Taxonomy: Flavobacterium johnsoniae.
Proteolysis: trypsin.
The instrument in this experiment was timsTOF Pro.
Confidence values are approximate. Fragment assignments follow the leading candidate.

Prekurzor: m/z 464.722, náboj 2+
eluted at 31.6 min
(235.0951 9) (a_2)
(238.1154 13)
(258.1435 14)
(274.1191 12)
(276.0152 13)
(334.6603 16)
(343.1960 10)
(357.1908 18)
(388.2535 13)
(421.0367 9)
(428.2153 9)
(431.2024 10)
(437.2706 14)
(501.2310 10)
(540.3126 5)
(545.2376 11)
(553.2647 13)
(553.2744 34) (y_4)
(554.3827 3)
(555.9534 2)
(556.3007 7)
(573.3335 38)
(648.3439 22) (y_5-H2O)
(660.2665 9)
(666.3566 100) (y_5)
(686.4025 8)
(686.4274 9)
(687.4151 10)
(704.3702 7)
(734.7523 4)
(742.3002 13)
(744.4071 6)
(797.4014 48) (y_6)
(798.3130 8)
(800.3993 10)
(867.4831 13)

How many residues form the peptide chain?
7 residues.

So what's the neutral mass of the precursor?
927.429 Da, found by subtracting 1.00728 from the m/z and multiplying the difference by 2.

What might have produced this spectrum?
MMLSQYR
Probability: 0.95

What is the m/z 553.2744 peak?
The signal at m/z 553.2744 corresponds to y_4, namely the last 4 residues (SQYR), charge 1+.

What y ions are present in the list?
y4, y5 and y6.

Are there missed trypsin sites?
The peptide contains none.